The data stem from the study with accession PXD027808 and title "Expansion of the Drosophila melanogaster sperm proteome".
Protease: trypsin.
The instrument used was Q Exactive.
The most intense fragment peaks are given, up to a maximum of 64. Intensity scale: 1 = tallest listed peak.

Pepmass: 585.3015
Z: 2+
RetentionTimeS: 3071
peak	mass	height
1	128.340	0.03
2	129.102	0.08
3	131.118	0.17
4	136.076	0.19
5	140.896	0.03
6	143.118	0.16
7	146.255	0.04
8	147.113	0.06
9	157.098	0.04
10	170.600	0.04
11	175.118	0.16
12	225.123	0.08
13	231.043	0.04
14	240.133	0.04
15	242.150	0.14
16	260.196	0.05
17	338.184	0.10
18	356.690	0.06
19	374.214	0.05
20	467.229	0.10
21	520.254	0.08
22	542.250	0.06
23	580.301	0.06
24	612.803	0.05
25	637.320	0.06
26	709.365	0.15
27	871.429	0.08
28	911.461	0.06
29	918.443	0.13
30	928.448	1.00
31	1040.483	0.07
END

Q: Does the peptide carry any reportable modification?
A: Nope.

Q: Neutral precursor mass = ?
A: 1168.588 Da; that is (m/z − 1.00728) times 2.

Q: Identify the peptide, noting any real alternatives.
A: IQGYQIEYR
Reliability: 0.99

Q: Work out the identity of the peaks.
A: {"136.076": "Imm-Y", "175.118": "y1", "225.123": "b2-NH3", "242.150": "b2", "338.184": "y2", "467.229": "y3", "520.254": "y8-NH3^2", "580.301": "y4", "871.429": "y6", "928.448": "y7"}

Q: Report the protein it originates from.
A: Bent, isoform F (bt, D1YSG0), residues 7081 to 7089.

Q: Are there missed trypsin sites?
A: Zero missed sites.